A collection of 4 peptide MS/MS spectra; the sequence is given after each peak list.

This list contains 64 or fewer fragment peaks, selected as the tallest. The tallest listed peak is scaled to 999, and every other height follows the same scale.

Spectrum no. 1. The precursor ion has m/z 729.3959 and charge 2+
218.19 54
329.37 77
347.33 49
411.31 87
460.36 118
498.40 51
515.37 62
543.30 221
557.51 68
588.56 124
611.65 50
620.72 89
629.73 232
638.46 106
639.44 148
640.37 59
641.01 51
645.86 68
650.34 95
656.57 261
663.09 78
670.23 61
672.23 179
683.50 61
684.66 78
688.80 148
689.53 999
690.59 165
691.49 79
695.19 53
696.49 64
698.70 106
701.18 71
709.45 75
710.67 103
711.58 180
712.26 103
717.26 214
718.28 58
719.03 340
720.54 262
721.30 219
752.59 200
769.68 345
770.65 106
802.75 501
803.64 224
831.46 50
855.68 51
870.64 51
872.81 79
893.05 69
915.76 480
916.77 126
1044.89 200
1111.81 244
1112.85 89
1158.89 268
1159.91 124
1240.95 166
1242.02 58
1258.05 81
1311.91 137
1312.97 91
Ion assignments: 347.33 -> y3 +EAK | 460.36 -> y4 +L | 588.56 -> y5 +Q | 689.53 -> y6 +T | 802.75 -> y7 +I | 915.76 -> y8 +L | 1044.89 -> y9 +E | 1158.89 -> y10 +N | 1258.05 -> y11 +V | 629.73 -> y11^2 | 656.57 -> b6 | 769.68 -> b7 +I | 870.64 -> b8 +T | 1111.81 -> b10 +QL | 1240.95 -> b11 +E | 1311.91 -> b12 +A | 329.37 -> y3-H2O | 620.72 -> y11-H2O^2 | 638.46 -> b6-H2O | 639.44 -> b6-NH3 | 752.59 -> b7-NH3 | 515.37 -> a5 | 720.54 -> precursor-H2O^2 | 640.37 -> b6-NH3 M+1 | 690.59 -> y6 M+1 | 770.65 -> b7 M+1 | 803.64 -> y7 M+1 | 916.77 -> y8 M+1 | 1112.85 -> b10 M+1 | 1159.91 -> y10 M+1 | 1242.02 -> b11 M+1 | 1312.97 -> b12 M+1
Proposed sequence: AEVNELITQLEAK
Posterior probability: 0.99
Mods: none
Calculated mass: 1456.7773 Da
Matched intensity: 66%

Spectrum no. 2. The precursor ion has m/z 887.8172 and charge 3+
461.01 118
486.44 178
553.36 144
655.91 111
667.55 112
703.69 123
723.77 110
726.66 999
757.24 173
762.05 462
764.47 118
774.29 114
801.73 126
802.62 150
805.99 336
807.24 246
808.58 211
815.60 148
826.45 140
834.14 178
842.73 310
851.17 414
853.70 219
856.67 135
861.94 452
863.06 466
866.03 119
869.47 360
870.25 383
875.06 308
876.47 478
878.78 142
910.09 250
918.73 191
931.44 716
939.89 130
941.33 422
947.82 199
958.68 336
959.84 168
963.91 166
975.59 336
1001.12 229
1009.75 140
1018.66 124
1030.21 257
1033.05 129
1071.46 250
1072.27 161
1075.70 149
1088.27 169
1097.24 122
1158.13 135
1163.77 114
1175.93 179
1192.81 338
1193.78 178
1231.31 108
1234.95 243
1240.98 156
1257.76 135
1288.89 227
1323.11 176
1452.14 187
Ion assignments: 802.62 -> y7 | 726.66 -> y13^2 | 762.05 -> y14^2 +A | 861.94 -> y16^2 +LS | 918.73 -> y17^2 +L | 1231.31 -> y23^2 | 826.45 -> b8 | 808.58 -> b8-H2O
Proposed sequence: TVLLSIQALLSAPNPEDPLDENIAK
Posterior probability: 0.90
Mods: none
Calculated mass: 2660.4273 Da
Matched intensity: 18%

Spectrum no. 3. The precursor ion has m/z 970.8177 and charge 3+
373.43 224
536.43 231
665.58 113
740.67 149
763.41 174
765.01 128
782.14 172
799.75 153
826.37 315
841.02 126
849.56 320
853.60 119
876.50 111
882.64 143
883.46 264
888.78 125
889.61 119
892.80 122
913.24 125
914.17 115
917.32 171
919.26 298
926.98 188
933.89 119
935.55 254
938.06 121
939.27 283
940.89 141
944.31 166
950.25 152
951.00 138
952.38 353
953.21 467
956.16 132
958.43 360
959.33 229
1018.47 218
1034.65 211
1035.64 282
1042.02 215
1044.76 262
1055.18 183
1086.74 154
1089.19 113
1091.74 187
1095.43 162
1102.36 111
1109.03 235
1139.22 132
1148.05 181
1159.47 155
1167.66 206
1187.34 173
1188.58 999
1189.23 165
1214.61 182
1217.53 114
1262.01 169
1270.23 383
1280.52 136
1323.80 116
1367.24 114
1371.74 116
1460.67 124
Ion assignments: 373.43 -> y3 +PEK | 536.43 -> y4 +Y | 763.41 -> y6 +QV | 1034.65 -> y9 +GDV | 956.16 -> y17^2 | 740.67 -> b7 | 853.60 -> b8 +I | 826.37 -> b15^2 | 882.64 -> b16^2 +L | 939.27 -> b17^2 +L | 1188.58 -> b22^2 | 958.43 -> b18-H2O^2
Proposed sequence: VIENANVIM(+15.99)ATYEDALLGDVQVYPEK
Posterior probability: 0.90
Mods: oxidation on M9
Calculated mass: 2909.4368 Da
Matched intensity: 26%

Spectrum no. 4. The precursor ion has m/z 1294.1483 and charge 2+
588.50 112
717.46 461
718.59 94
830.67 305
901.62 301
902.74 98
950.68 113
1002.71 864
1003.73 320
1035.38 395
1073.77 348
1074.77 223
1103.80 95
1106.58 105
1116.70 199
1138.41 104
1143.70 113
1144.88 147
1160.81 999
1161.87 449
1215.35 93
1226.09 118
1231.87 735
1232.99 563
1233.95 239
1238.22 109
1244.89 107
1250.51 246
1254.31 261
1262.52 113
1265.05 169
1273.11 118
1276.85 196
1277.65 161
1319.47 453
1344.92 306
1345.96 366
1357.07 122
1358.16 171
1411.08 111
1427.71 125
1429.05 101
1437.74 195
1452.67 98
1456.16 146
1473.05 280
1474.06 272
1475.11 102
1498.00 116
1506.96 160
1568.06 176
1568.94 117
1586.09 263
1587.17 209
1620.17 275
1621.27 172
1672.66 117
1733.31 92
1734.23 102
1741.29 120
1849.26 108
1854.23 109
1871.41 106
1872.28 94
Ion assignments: 588.50 -> y6 | 717.46 -> y7 +E | 830.67 -> y8 +I | 901.62 -> y9 +A | 1002.71 -> y10 +T | 1073.77 -> y11 +A | 1160.81 -> y12 +S | 1231.87 -> y13 +A | 1344.92 -> y14 +L | 1473.05 -> y15 +Q | 1620.17 -> y16 +F | 1586.09 -> b15 | 950.68 -> b9-H2O | 1498.00 -> b14-NH3 | 1568.06 -> b15-H2O | 1854.23 -> b18-NH3 | 718.59 -> y7 M+1 | 902.74 -> y9 M+1 | 1003.73 -> y10 M+1 | 1074.77 -> y11 M+1 | 1161.87 -> y12 M+1 | 1232.99 -> y13 M+1 | 1474.06 -> y15 M+1 | 1587.17 -> b15 M+1 | 1621.27 -> y16 M+1
Proposed sequence: FTAVSYADLFQLASATAIEMAGGPR
Posterior probability: 0.99
Mods: none
Calculated mass: 2586.2788 Da
Matched intensity: 57%

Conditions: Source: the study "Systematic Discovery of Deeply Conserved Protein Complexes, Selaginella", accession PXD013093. Taxonomy: Selaginella moellendorffii. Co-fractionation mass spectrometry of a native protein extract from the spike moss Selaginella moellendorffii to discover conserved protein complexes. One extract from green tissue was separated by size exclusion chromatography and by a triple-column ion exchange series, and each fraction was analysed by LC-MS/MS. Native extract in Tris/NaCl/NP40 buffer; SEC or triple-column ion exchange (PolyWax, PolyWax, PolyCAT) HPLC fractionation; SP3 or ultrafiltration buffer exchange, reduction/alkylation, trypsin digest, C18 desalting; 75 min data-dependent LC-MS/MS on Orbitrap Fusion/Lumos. Recorded for this sample: run type: fraction series; material: green tissue; extract: native protein extract, size exclusion chromatography; fraction: SEC fraction 40. Digestion was done with trypsin. Mass spectrometer: Orbitrap Fusion Lumos. Fragment m/z values are accurate only to about 0.5.